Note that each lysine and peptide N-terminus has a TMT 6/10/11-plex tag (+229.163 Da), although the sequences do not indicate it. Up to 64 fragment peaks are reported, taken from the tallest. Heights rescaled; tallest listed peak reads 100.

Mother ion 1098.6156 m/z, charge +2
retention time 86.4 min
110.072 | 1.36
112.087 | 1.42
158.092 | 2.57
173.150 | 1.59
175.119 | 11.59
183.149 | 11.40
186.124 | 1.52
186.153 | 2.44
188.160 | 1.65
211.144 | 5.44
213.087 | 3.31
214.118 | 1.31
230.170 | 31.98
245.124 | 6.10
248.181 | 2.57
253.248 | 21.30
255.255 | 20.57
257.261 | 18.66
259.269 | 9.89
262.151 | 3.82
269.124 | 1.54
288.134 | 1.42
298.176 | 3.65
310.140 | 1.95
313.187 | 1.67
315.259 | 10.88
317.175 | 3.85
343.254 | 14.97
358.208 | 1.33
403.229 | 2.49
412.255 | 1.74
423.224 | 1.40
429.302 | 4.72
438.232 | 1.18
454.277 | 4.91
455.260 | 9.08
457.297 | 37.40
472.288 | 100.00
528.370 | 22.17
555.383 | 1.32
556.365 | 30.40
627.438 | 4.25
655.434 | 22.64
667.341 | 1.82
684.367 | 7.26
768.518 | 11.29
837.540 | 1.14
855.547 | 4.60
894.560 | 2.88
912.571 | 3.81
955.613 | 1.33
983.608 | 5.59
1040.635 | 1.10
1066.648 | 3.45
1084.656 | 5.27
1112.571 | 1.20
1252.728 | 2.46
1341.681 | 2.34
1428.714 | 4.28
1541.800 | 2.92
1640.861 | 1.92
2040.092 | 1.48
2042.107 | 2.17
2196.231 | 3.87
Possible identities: {"LNVVLSGATWLEPDPISR": "very high"}
Mods: only the fixed ones
Chemical formula: C97[13C]4H163N24[15N]O29
Matched intensity: 81%
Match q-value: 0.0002
From protein: Protein DJ-1 D (KIW84_054138, A0A9D4WV12)
Organism: Pisum sativum
Order not shown by the fragments: W10-E12, P13-D14, P15-I16
Peaks accounted for: [(175.119, "y1"), (262.151, "y2"), (472.288, "y4"), (684.367, "y6"), (1112.571, "y9"), (1341.681, "y12"), (1428.714, "y13"), (1541.800, "y14"), (1640.861, "y15"), (343.254, "b1"), (457.297, "b2"), (556.365, "b3"), (655.434, "b4"), (768.518, "b5"), (855.547, "b6"), (912.571, "b7"), (983.608, "b8"), (1084.656, "b9"), (158.092, "y1-NH3"), (245.124, "y2-NH3"), (358.208, "y3-NH3"), (454.277, "y4-H2O"), (455.260, "y4-NH3"), (667.341, "y6-NH3"), (837.540, "b6-H2O"), (894.560, "b7-H2O"), (1066.648, "b9-H2O"), (1252.728, "b10-H2O"), (315.259, "a1"), (429.302, "a2"), (528.370, "a3"), (627.438, "a4"), (955.613, "a8"), (2196.231, "parent"), (183.149, "PI-CO internal"), (186.124, "NV-CO internal"), (211.144, "PI internal"), (213.087, "PD internal"), (214.118, "NV internal"), (288.134, "TW internal"), (298.176, "PIS internal"), (310.140, "PDP internal"), (313.187, "NVV internal"), (423.224, "PDPI internal"), (112.087, "immonium R-NH3"), (230.170, "cleaved tag")]

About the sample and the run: Species: Lathyrus oleraceus subsp. oleraceus. Experimental condition: material: seed protein isolate. Proteolytic enzyme: trypsin. Data were collected on Q Exactive.